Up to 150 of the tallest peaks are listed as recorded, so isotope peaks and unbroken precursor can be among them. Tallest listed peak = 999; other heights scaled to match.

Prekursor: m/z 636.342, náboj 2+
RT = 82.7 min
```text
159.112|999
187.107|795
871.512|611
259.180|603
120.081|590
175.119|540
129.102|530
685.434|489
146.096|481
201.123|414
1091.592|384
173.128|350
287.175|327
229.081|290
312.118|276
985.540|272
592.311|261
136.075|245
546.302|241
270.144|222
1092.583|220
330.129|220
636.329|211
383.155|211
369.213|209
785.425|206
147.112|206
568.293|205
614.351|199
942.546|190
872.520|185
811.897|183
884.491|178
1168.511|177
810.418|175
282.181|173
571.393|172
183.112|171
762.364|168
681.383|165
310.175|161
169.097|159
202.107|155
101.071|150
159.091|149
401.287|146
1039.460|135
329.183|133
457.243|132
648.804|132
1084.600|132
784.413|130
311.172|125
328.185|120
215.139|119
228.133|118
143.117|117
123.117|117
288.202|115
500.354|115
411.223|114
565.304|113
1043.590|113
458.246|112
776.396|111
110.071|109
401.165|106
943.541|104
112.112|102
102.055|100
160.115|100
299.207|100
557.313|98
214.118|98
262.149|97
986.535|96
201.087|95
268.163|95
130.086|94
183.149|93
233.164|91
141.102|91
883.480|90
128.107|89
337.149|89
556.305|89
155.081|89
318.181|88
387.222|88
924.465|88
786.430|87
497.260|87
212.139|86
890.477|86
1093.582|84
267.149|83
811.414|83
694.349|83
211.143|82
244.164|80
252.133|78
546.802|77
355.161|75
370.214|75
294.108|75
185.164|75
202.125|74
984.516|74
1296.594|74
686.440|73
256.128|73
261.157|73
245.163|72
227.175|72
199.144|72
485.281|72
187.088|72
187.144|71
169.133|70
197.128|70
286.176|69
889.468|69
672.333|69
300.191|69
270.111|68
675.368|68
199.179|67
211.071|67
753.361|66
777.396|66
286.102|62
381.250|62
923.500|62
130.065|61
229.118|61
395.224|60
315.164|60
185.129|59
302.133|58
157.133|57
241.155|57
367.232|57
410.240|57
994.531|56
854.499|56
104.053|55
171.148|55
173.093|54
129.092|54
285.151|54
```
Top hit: [Acetyl]-ADTAWNAVLLR
Assignment confidence: fairly confident, 85%
Runners-up: none of these [doubtful, 15%]
Modified residues: acetylation on the N-terminus; Theoretical neutral mass: 1270.6670 Da; From protein: UDP-glucose 4-epimerase (Gale, Q8R059); Location: 173-183; Protein's organism: Mus musculus; Measured neutral mass: 1270.669 Da; Order not fixed by the main ion series: A1-D2
What each peak is:
159.091	immonium W
175.119	y1
201.087	a2
211.071	b2-H2O
229.081	b2
288.202	y2
302.133	a3
312.118	b3-H2O
330.129	b3
383.155	b4-H2O
401.165	b4
401.287	y3
500.354	y4
571.393	y5
685.434	y6
686.440	y6 isotope
871.512	y7
872.520	y7 isotope
942.546	y8
943.541	y8 isotope
1043.590	y9

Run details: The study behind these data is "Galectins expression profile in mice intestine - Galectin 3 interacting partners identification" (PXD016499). Organism: Mus musculus. Recorded for this sample: strain: C57BL/6; material: jejunum enterocytes. The sample was digested using trypsin. Acquired with HCD fragmentation.